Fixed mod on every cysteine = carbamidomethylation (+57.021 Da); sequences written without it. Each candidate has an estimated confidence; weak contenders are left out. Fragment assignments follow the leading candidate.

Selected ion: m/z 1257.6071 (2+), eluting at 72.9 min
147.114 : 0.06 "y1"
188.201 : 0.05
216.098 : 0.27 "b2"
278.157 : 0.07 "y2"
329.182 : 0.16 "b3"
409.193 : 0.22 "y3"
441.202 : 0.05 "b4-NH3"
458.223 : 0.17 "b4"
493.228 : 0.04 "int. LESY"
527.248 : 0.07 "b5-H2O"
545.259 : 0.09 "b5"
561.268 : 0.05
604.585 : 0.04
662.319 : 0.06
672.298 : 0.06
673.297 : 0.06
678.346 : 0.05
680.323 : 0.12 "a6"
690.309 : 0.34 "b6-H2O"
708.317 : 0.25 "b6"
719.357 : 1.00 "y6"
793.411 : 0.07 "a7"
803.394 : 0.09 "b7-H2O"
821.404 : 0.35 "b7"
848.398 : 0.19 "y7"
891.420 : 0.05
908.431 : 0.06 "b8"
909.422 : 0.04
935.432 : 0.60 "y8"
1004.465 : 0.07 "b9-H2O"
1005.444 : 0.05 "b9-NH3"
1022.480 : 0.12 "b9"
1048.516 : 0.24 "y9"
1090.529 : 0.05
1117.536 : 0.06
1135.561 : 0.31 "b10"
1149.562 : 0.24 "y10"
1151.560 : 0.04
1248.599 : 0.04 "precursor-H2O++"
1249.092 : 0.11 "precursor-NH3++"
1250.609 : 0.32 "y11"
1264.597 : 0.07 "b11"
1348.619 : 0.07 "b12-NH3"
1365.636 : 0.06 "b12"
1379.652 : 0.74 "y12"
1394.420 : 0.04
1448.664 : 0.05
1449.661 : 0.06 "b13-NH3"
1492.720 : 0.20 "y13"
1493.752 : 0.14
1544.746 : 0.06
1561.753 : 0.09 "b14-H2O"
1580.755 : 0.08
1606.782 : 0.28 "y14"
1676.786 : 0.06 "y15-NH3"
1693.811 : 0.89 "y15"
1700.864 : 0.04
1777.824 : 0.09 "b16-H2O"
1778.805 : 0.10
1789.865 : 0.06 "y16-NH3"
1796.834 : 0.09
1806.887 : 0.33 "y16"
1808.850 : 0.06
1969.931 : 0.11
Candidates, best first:
- SQLESYISNIETTISEPNVMMK: 0.99
Formula: C107H176N26O39S2
Matched intensity: 87%
Bond coverage: 18 of 21
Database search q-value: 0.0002
Protein match: Ribosome-associated molecular chaperone sks2 (sks2, Q10284)
Protein's organism: Schizosaccharomyces pombe
Observed mass: 2513.200 Da

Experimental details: Taxon: Schizosaccharomyces pombe. Digestion: trypsin. Note that the data were acquired on LTQ Orbitrap Elite with HCD fragmentation.